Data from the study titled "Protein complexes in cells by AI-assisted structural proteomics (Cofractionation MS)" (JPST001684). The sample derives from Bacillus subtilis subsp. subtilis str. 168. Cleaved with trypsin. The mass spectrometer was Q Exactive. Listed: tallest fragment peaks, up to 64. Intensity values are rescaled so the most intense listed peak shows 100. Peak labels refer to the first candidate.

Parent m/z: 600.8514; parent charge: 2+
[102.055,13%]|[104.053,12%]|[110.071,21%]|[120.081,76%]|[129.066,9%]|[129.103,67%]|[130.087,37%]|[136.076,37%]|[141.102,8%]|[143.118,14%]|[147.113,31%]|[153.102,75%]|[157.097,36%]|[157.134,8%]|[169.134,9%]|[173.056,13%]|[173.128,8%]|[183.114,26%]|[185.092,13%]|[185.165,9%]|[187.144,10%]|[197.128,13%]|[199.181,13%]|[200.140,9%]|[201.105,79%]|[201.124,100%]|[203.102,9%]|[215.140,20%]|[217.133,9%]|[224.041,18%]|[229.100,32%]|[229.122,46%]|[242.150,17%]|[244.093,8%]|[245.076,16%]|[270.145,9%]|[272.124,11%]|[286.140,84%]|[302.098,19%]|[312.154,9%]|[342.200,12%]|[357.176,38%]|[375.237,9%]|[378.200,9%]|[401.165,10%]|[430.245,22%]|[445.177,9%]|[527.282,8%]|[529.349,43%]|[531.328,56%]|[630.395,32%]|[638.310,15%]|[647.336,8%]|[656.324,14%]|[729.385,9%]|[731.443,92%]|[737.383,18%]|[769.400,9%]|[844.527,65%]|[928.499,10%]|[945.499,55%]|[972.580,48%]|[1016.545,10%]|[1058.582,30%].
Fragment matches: 375.237 (y3+ +VTR), 531.328 (y5+ +GV), 630.395 (y6+ +V), 731.443 (y7+ +T), 844.527 (y8+ +L), 972.580 (y10+ +GA), 229.122 (b2+ +DL), 286.140 (b3+ +G), 357.176 (b4+ +A), 201.124 (a2+), 242.150 (int(LGA))
First choice: DLGALTVGVVTR 99%
Modifications: none | Calculated mass: 1199.6874 Da | Mass error: +0.7 ppm | Cleavages seen: 7 of 11 | Observed mass: 1199.688 Da | Residues whose order the peaks leave open: D1-L2, G8-V9, V10-R12